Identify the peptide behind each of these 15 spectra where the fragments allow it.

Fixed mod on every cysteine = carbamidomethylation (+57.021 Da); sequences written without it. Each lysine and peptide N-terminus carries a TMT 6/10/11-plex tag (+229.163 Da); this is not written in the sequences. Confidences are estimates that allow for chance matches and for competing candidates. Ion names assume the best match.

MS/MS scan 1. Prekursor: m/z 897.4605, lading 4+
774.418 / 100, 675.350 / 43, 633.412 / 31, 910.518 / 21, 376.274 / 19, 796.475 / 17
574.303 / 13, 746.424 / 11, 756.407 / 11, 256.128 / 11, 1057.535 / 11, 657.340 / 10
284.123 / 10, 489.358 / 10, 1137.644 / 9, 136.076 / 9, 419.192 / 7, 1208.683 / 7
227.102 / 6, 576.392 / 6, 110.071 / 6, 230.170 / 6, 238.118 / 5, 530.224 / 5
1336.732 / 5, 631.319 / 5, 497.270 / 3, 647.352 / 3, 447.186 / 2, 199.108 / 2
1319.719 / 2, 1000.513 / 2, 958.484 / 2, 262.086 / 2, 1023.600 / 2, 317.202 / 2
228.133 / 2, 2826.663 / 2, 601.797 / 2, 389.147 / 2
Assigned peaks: 376.274 is y1; 489.358 is y2; 576.392 is y3; 633.412 is y4; 796.475 is y5; 910.518 is y6; 1023.600 is y7; 1137.644 is y8; 1208.683 is y9; 1336.732 is y10; 317.202 is b1; 574.303 is b4; 675.350 is b5; 774.418 is b6; 1000.513 is b8; 1057.535 is b9; 1319.719 is y10-NH3; 657.340 is b5-H2O; 756.407 is b6-H2O; 647.352 is a5; 746.424 is a6; 199.108 is internal-TP; 227.102 is internal-PE; 228.133 is internal-NL; 238.118 is internal-PSA-H2O; 256.128 is internal-PSA; 262.086 is internal-TC; 284.123 is internal-PEG; 389.147 is internal-CVE; 447.186 is internal-PEGY; 497.270 is internal-PSALQ; 136.076 is Imm-Y; 230.170 is whole tag
Proposed sequence: SAGETVPEGYTCVEATPSALQANLNYGSLK with an M+1 precursor
How sure: high, 98%
Explained intensity: 93%; Neutral mass: 3585.813 Da (M+1 peak); Residues whose order the peaks leave open: A2-E4, P7-E8, Y10-L20

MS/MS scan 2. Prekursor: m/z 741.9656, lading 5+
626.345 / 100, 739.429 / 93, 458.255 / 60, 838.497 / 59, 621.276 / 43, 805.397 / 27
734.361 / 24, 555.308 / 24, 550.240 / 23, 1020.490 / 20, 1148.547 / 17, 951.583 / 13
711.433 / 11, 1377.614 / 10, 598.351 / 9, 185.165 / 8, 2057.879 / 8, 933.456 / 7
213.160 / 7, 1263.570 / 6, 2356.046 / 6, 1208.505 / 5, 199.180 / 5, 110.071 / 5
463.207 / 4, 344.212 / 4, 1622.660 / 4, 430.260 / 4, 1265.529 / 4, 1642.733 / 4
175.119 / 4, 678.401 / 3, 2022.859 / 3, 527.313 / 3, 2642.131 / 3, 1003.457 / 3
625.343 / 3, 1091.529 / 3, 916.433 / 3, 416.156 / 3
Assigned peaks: 175.119 is y1; 463.207 is y3; 550.240 is y4; 621.276 is y5; 734.361 is y6; 805.397 is y7; 933.456 is y8; 1020.490 is y9; 1091.529 is y10; 1148.547 is y11; 1263.570 is y12; 1377.614 is y13; 1642.733 is y15; 2057.879 is y18; 2356.046 is y21; 2642.131 is y24; 344.212 is b1; 458.255 is b2; 555.308 is b3; 626.345 is b4; 739.429 is b5; 838.497 is b6; 951.583 is b7; 916.433 is y8-NH3; 1003.457 is y9-NH3; 430.260 is a2; 527.313 is a3; 598.351 is a4; 711.433 is a5; 185.165 is internal-IV-CO; 213.160 is internal-IV; 416.156 is internal-HYD; 110.071 is Imm-H
Proposed sequence: NNPAIVIIGNN(deam)GQIHYDHQNDGASQALASCQR
How sure: medium, 65%
Could also be: NNPAIVIIGNNGQIHYDHQNDGASQALASCQR with an M+1 precursor [very low, 15%]; NNPAIVIIGN(deam)NGQIHYDHQNDGASQALASCQR [very low, 5%]
The extra dalton could be deamidation or an isotope peak.
Neutral mass: 3704.792 Da

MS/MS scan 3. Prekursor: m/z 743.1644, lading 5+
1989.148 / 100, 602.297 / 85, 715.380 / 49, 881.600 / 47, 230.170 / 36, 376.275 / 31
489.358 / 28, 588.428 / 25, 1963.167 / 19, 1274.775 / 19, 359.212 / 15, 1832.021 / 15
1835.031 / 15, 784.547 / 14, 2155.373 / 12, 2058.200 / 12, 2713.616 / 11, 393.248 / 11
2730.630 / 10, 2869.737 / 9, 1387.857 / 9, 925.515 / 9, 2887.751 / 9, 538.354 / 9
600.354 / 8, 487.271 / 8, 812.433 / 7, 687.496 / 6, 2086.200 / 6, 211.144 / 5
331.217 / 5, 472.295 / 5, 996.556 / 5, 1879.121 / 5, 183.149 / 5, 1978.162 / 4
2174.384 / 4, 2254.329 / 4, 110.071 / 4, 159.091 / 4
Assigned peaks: no ion series assigned
Proposed sequence: no reliable match
Neutral mass: 3710.786 Da

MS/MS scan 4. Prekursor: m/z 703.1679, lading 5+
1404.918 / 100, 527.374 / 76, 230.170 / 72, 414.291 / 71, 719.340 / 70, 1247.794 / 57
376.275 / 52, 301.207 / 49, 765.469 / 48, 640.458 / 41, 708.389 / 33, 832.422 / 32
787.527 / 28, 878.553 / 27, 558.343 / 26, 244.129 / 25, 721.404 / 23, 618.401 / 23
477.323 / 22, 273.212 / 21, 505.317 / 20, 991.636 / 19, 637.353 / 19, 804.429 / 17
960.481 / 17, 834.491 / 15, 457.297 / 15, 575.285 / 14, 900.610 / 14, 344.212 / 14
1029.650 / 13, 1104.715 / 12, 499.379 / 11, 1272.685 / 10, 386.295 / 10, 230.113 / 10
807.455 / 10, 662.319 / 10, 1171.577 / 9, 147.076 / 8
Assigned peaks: 376.275 is y1; 477.323 is y2; 637.353 is y3; 708.389 is y4; 807.455 is y5; 575.285 is b3; 662.319 is b4; 719.340 is b5; 832.422 is b6; 960.481 is b7; 1171.577 is b9-H2O; 804.429 is a6; 244.129 is internal-AAT; 230.170 is whole tag
Proposed sequence: TEDSGLQTQVIAAATQCALSTSQLVACTK with an M+1 precursor
How sure: medium, 80%
Could also be: something unlisted [very low, 20%]
Neutral mass: 3510.803 Da (M+1 peak)

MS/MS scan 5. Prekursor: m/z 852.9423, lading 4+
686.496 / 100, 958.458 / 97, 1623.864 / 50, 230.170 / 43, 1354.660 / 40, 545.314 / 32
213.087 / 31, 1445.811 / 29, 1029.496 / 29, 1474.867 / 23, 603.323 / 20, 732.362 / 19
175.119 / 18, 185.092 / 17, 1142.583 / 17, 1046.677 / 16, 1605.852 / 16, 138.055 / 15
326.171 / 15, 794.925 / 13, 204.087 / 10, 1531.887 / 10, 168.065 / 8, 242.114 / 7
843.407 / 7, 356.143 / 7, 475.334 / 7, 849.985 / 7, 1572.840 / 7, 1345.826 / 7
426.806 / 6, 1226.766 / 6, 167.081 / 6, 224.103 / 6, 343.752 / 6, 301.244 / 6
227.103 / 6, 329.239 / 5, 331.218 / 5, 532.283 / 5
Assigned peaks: 175.119 is y1; 532.283 is y5; 603.323 is y6; 732.362 is y7; 958.458 is y9; 1029.496 is y10; 1142.583 is y11; 1354.660 is y13; 329.239 is b1; 686.496 is b2; 343.752 is b2++; 1572.840 is b10; 1046.677 is b6-H3PO4; 1345.826 is b9-H3PO4; 1474.867 is b10-H3PO4; 1531.887 is b11-H3PO4; 301.244 is a1; 167.081 is internal-PS-H2O; 185.092 is internal-PS; 213.087 is internal-PD; 224.103 is internal-GPS-H2O; 227.103 is internal-PE; 242.114 is internal-GPS; 326.171 is internal-PDL; 356.143 is internal-PEE; 230.170 is whole tag
Proposed sequence: VKPPPS(ph)PTTEGPSLQPDLAPEEAAGTQR
How sure: fairly high, 85%
Could also be: VKPPPSPT(ph)TEGPSLQPDLAPEEAAGTQR [very low, 5%]
The site of the modification is ambiguous.
Explained intensity: 73%; Neutral mass: 3407.740 Da; Residues whose order the peaks leave open: P3-E10, G11-Q15, P16-D17, P20-E21, A24-Q27

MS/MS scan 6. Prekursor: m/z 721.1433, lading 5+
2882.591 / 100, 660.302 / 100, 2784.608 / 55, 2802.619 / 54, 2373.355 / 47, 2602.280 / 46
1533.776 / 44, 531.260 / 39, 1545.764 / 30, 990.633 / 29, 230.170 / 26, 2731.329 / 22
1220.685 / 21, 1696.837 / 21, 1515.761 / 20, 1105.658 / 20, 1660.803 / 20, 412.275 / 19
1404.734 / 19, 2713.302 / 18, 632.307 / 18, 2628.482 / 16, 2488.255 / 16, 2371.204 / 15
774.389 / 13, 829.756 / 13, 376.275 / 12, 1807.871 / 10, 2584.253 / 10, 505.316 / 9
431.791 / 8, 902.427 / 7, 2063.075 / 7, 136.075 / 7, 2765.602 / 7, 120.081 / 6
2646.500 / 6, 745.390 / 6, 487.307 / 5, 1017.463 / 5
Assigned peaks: 376.275 is y1; 505.316 is y2; 431.791 is y3++; 990.633 is y4; 1105.658 is y5; 1220.685 is y6; 531.260 is b3; 660.302 is b4; 902.427 is b6; 1017.463 is b7; 1660.803 is b11; 1807.871 is b12; 487.307 is y2-H2O; 1404.734 is y8-H3PO4; 1533.776 is y9-H3PO4; 1696.837 is y10-H3PO4; 2602.280 is y16-H3PO4; 2731.329 is y17-H3PO4; 632.307 is a4; 120.081 is Imm-F; 136.075 is Imm-Y; 230.170 is whole tag
Proposed sequence: EGDELEDN(deam)GKNFYES(ph)DDDQKEK
How sure: low, 55%
Could also be: EGDELEDNGKN(deam)FYES(ph)DDDQKEK [very low, 25%]; something unlisted [very low, 20%]
Neutral mass: 3600.680 Da

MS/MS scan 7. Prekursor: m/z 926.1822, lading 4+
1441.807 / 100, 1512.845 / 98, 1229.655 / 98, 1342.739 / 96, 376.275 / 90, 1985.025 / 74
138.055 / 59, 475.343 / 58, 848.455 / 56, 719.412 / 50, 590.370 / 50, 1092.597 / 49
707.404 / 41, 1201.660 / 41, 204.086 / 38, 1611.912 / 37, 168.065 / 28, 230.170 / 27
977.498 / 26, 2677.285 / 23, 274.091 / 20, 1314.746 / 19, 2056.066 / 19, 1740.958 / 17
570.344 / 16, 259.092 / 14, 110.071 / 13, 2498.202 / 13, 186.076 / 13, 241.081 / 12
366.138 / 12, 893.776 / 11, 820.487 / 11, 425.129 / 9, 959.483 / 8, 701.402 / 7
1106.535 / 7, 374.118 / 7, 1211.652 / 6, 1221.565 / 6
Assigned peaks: 376.275 is y1; 475.343 is y2; 590.370 is y3; 719.412 is y4; 848.455 is y5; 977.498 is y6; 1106.535 is y7; 1221.565 is y8; 570.344 is b4; 707.404 is b5; 820.487 is b6; 1092.597 is b9; 1229.655 is b10; 1342.739 is b11; 1441.807 is b12; 1512.845 is b13; 1611.912 is b14; 1740.958 is b15; 1985.025 is b17; 2056.066 is b18; 701.402 is y4-H2O; 959.483 is y6-H2O; 1211.652 is b10-H2O; 2498.202 is b22-H3PO4; 1201.660 is a10; 1314.746 is a11; 241.081 is internal-EE-H2O; 259.092 is internal-EE; 374.118 is internal-EED; 110.071 is Imm-H; 230.170 is whole tag
Proposed sequence: SGPVHISGQHLVAVEEDAES(ph)EDEEEEDVK
How sure: high, 99%
Explained intensity: 85%; Neutral mass: 3700.700 Da; Residues whose order the peaks leave open: S1-V4, S7-Q9, E16-D17, E19-E21

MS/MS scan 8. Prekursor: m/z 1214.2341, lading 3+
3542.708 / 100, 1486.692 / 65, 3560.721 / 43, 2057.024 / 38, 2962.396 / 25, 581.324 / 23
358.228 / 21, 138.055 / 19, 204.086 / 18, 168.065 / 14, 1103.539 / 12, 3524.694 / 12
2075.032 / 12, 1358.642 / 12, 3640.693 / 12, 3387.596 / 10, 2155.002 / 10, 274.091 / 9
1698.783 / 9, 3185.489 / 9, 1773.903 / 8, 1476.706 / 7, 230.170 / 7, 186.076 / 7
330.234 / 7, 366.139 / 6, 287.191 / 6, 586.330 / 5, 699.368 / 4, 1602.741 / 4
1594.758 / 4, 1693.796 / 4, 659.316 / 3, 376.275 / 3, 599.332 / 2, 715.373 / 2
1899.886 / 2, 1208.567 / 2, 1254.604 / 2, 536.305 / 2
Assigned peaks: 586.330 is y6; 715.373 is y7; 1358.642 is y13; 1486.692 is y15; 1698.783 is y17; 287.191 is b1; 358.228 is b2; 599.332 is b5; 2155.002 is b20; 3185.489 is y33-H3PO4; 581.324 is b5-H2O; 1773.903 is b17-H3PO4; 2057.024 is b20-H3PO4; 330.234 is a2; 1208.567 is p-NH3+++; 3640.693 is p; 230.170 is whole tag
Proposed sequence: GAPGSPT(ph)QERPAGGLGEAPN(deam)GAPSVCAEEGSLGPR
How sure: fairly high, 90%
Explained intensity: 42%; Neutral mass: 3639.680 Da; Residues whose order the peaks leave open: P3-S5, P6-A18, P19-N20, G21-A22, P23-E28, G30-R35

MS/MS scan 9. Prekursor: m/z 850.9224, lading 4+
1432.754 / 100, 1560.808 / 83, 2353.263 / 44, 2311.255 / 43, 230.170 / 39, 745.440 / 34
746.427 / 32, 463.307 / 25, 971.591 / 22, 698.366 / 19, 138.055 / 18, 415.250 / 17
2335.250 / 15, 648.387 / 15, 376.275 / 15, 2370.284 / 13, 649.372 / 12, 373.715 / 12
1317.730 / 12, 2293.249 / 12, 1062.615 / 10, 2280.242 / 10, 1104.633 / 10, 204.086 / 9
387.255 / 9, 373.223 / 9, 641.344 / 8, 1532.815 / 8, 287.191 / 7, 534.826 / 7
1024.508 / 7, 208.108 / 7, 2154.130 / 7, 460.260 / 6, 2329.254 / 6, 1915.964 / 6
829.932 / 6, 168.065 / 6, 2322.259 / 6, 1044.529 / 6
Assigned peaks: 376.275 is y1; 463.307 is y2; 648.387 is y4; 745.440 is y5; 373.223 is y5++; 460.260 is b2; 1317.730 is b7; 1432.754 is b8; 1560.808 is b9; 1915.964 is b13-NH3; 1044.529 is b15-NH3++; 1532.815 is a9; 230.170 is whole tag
Proposed sequence: TEIKEEEDQPSTSATQSS(ph)PAPGQSK with an M+1 precursor
How sure: low, 40%
Could also be: TEIKEEEDQPSTSATQS(ph)SPAPGQSK with an M+1 precursor [very low, 10%]; TEIKEEEDQPSTS(ph)ATQSSPAPGQSK with an M+1 precursor [very low, 10%]; TEIKEEEDQPS(ph)TSATQSSPAPGQSK with an M+1 precursor [very low, 10%]; something unlisted [very low, 30%]
The site of the modification is ambiguous.
Neutral mass: 3399.660 Da (M+1 peak)

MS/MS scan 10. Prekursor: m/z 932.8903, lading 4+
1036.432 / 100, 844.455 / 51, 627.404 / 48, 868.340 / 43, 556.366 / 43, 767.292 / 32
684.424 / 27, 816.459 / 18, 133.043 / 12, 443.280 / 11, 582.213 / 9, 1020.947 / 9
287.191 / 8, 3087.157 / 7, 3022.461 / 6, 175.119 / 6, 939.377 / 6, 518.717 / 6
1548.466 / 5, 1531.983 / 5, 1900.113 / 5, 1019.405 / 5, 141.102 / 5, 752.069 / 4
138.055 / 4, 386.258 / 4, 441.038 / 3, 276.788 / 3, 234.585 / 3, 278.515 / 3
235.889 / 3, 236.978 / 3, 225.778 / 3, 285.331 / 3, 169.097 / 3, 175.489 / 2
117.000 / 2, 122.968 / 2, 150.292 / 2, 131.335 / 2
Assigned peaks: 175.119 is y1; 582.213 is y4; 767.292 is y6; 868.340 is y7; 939.377 is y8; 1036.432 is y9; 518.717 is y9++; 287.191 is b1; 386.258 is b2; 443.280 is b3; 556.366 is b4; 627.404 is b5; 684.424 is b6; 844.455 is b7; 1019.405 is y9-NH3; 816.459 is a7; 141.102 is internal-PA-CO; 169.097 is internal-PA; 133.043 is Imm-C(cam)
Proposed sequence: GVGLAGCPSACQCNPHGSYGGTCDPATGQCSCR
How sure: fairly high, 90%
Explained intensity: 84%; Neutral mass: 3727.532 Da; Residues whose order the peaks leave open: P8-D24, G28-Q29, C30-C32

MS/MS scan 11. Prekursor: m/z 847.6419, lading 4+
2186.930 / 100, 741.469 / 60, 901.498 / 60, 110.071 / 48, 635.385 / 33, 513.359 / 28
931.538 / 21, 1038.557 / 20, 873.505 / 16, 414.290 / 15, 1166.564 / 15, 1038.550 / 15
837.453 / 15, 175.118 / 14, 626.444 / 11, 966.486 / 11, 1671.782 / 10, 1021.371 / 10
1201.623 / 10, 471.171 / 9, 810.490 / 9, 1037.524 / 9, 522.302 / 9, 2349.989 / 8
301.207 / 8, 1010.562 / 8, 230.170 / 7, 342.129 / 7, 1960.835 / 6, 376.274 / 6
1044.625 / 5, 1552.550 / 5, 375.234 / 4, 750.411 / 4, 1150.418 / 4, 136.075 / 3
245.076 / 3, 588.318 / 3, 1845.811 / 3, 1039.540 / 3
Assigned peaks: 175.118 is y1; 375.234 is y3; 522.302 is y4; 635.385 is y5; 750.411 is y6; 966.486 is y8; 1037.524 is y9; 1166.564 is y10; 1845.811 is y16; 1960.835 is y17; 2186.930 is y19; 2349.989 is y20; 301.207 is b1; 414.290 is b2; 513.359 is b3; 626.444 is b4; 741.469 is b5; 901.498 is b6; 1038.557 is b7; 1201.623 is b8; 1671.782 is b12; 873.505 is a6; 1010.562 is a7; 245.076 is internal-ED; 342.129 is internal-PED; 471.171 is internal-PEDE; 110.071 is Imm-H; 136.075 is Imm-Y; 230.170 is whole tag
Proposed sequence: ALVLDCHYPEDEVGQEDEAESDIFSIR, carrying a sodium ion in place of a proton (+21.982 Da) at an undetermined site
How sure: fairly high, 90%
Neutral mass: 3386.538 Da

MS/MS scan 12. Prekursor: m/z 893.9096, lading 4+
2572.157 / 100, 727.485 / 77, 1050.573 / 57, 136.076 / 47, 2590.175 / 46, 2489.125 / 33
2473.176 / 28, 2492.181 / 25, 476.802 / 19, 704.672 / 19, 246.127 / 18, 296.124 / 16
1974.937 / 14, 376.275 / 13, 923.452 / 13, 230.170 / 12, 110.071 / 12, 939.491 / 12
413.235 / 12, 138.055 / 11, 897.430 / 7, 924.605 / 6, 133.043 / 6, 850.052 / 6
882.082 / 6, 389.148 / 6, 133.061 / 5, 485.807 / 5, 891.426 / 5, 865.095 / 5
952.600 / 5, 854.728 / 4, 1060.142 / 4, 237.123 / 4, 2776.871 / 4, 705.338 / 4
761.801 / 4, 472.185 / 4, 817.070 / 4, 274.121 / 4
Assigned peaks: 133.061 is y1; 296.124 is y2; 413.235 is b3++; 1050.573 is b5; 923.452 is b12++; 1974.937 is b13; 704.672 is b14+++; 2489.125 is b17; 2590.175 is b18; 727.485 is b3-H3PO4; 952.600 is b5-H3PO4; 476.802 is b5-H3PO4++; 2492.181 is b18-H3PO4; 2572.157 is b18-H2O; 246.127 is internal-CL-CO; 274.121 is internal-CL; 389.148 is internal-CLD; 110.071 is Imm-H; 133.043 is Imm-C(cam); 136.076 is Imm-Y; 230.170 is whole tag
Proposed sequence: AKS(ph)PQPPVEEEDEHFDDTVVCLDTYN
How sure: fairly high, 90%
Explained intensity: 80%; Neutral mass: 3571.609 Da; Residues whose order the peaks leave open: A1-S3, P4-Q5, P6-D12, F15-D17, V19-T24

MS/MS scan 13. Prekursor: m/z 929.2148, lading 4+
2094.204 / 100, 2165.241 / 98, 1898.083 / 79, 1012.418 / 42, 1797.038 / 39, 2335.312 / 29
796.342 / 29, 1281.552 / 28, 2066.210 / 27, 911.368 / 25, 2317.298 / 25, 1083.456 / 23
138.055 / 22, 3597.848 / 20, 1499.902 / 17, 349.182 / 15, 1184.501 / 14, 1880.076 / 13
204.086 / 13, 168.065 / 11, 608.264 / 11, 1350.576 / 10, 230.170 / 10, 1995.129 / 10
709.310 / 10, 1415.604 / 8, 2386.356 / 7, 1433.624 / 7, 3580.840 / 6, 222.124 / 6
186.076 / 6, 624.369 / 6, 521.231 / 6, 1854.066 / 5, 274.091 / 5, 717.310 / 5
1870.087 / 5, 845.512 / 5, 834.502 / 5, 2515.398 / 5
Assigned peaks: 349.182 is y3; 521.231 is y5; 608.264 is y6; 709.310 is y7; 796.342 is y8; 911.368 is y9; 1012.418 is y10; 1083.456 is y11; 1184.501 is y12; 1281.552 is y13; 845.512 is b3; 1499.902 is b7; 834.502 is b9++; 1797.038 is b10; 1350.576 is y14-H2O; 1880.076 is b11-H3PO4; 2335.312 is b16-H3PO4; 230.170 is whole tag
Proposed sequence: Q(deam)EKPAEKPAET(ph)PVATSPTATDSTSGDSSR
How sure: fairly high, 90%
Explained intensity: 41%; Neutral mass: 3712.830 Da; Residues whose order the peaks leave open: Q1-K3, P4-K7, P8-A9, T11-S16, G25-D26, S27-R29

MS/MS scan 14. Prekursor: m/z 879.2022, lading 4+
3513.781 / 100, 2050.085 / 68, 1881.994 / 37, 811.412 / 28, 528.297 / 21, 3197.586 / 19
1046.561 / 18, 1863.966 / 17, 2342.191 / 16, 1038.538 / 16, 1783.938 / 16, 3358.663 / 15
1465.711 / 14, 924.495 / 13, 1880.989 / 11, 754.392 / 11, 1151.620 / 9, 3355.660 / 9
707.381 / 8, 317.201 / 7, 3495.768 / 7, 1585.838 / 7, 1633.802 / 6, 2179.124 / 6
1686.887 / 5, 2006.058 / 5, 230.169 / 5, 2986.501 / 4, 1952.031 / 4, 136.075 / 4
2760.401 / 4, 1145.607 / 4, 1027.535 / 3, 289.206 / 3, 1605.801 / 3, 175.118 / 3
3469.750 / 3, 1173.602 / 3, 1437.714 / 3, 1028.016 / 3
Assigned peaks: 175.118 is y1; 707.381 is y6; 1046.561 is y9; 1585.838 is y14; 1686.887 is y15; 1783.938 is y16; 1880.989 is y17; 1952.031 is y18; 2760.401 is y25; 2986.501 is y27; 3197.586 is y29; 317.201 is b1; 528.297 is b3; 754.392 is b5; 811.412 is b6; 924.495 is b7; 1038.538 is b8; 1151.620 is b9; 1465.711 is b11; 1633.802 is b13; 1863.966 is y17-NH3; 289.206 is a1; 1437.714 is a11; 1605.801 is a13; 3513.781 is p; 136.075 is Imm-Y; 230.169 is whole tag
Proposed sequence: SPNPEGINIYEPAPPTGPTQRPLETLGNFR with a sodium ion in place of a proton (+21.982 Da) (unlocalised)
How sure: fairly high, 90%
Neutral mass: 3512.780 Da

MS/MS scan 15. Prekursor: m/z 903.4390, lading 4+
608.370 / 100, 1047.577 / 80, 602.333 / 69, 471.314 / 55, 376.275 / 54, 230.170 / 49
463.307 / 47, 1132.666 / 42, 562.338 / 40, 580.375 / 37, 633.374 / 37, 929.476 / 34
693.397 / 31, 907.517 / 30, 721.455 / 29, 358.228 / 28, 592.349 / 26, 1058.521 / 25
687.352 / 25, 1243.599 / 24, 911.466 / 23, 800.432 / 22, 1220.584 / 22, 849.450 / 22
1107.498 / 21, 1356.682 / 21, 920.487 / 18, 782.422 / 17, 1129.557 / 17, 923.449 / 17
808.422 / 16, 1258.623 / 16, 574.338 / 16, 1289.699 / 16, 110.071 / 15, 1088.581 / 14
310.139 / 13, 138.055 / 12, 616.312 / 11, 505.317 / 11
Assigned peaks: 376.275 is y1; 505.317 is y2; 562.338 is y3; 633.374 is y4; 849.450 is y6; 920.487 is y7; 1088.581 is y9; 602.333 is b4; 800.432 is b6; 929.476 is b7; 1058.521 is b8; 1129.557 is b9; 1243.599 is b10; 1356.682 is b11; 782.422 is b6-H2O; 911.466 is b7-H2O; 574.338 is a4; 230.170 is whole tag
Proposed sequence: VEGSPTEEANLPTELQDNSLS(ph)PAASEAGEK with an M+2 precursor
How sure: medium, 65%
Could also be: VEGSPTEEANLPTELQDNS(ph)LSPAASEAGEK with an M+2 precursor [very low, 15%]; VEGSPTEEANLPT(ph)ELQDNSLSPAASEAGEK with an M+2 precursor [very low, 10%]
The site of the modification is ambiguous.
Neutral mass: 3609.727 Da (M+2 peak)

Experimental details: This sample is of Homo sapiens origin. Proteins were proteolysed with trypsin. MS used: Q Exactive. Note that fragments of known charge are reported as if singly charged.